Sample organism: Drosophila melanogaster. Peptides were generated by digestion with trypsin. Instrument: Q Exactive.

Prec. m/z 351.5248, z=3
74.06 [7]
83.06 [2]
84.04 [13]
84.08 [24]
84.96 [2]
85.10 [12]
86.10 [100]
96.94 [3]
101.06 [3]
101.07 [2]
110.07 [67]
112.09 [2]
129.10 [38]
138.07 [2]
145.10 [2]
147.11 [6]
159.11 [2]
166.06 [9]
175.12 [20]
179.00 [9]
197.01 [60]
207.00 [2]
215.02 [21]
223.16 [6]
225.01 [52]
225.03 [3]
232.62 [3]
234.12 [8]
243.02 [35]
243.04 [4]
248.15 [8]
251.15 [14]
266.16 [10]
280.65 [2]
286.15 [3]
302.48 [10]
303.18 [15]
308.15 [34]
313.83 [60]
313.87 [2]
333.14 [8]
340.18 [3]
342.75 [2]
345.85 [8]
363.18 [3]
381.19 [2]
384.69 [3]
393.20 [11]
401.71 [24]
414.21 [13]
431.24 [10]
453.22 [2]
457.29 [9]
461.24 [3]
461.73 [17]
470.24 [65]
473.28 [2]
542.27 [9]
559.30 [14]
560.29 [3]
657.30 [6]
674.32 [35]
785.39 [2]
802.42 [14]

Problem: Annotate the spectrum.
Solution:
86.10,L/I immonium
110.07,H immonium
470.24,y7^2+
313.83,y7^3+
674.32,y5
84.08,K-NH3 immonium
401.71,y6^2+
175.12,y1
461.73,y7-NH3^2+
303.18,y2
559.30,y4
802.42,y6
251.15,b2
414.21,y3-NH3
84.04,Q-NH3 immonium
393.20,y6-NH3^2+
431.24,y3
266.16,internal HK
542.27,y4-NH3
345.85,precursor-NH3^3+
657.30,y5-NH3
223.16,a2
286.15,y2-NH3
461.24,y7-H2O^2+
101.07,Q immonium
785.39,y6-NH3
112.09,R-NH3 immonium

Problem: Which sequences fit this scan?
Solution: LHKDQQQR 0.99